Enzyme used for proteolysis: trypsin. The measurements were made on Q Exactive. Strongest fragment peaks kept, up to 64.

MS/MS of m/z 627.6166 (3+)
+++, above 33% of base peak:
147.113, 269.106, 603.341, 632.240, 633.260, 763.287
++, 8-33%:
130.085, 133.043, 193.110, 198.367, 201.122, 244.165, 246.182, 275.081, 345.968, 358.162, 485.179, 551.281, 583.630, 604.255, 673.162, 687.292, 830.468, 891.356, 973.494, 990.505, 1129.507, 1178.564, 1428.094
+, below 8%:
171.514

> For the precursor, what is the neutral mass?
Result 1879.828 Da; calc: (m/z − 1.00728) × 3.

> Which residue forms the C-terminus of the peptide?
K, that is, lysine.

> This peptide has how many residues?
It contains 15 residues.

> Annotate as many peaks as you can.
130.09	y1-NH3
133.04	Imm-C(cam)
147.11	y1
246.18	y2
269.11	b2
275.08	int(C[Carbamidomethyl]N)
358.16	int(LDE)
485.18	b4
603.34	y5
604.26	a5
632.24	b5
763.29	b6
830.47	y7
891.36	b7
990.51	y8

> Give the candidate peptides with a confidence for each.
HMSEFMQC[Carbamidomethyl]NLDELVK (very strong)

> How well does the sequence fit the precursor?
The calculated m/z equals 627.6162; accordingly, the error equals +0.7 ppm.